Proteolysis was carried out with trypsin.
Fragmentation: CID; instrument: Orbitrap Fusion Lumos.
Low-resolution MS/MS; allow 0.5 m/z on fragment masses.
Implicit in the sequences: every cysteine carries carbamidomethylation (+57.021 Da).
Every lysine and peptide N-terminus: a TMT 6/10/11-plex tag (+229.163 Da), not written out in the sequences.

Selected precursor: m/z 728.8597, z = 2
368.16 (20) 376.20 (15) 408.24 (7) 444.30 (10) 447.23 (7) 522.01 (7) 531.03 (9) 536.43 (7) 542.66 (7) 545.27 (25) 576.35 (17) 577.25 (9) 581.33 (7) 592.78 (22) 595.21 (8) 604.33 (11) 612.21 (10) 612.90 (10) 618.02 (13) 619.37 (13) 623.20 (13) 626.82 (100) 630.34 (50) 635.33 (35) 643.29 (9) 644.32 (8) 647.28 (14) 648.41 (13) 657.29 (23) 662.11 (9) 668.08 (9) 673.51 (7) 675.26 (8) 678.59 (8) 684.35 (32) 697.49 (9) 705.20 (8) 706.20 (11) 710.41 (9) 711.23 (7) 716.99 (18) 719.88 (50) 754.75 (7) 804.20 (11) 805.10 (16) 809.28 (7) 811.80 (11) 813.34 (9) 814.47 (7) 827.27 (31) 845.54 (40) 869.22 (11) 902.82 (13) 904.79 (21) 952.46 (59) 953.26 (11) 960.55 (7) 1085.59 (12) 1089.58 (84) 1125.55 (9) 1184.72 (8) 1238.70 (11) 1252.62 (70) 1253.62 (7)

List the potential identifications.
1. TLSVSQDEYW 0.99

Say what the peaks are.
368.16 -> y2, 444.30 -> b2, 595.21 -> y4-NH3, 612.21 -> y4, 630.34 -> b4, 719.88 -> p-H2O++, 809.28 -> y6-H2O, 827.27 -> y6, 845.54 -> b6, 960.55 -> b7, 1089.58 -> b8, 1252.62 -> b9, 1253.62 -> b9 13C

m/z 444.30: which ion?
The ion b2 gives the peak at m/z 444.30; it corresponds to the first 2 residues (TL), charge 1+.

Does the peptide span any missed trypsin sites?
Missed cleavages: none.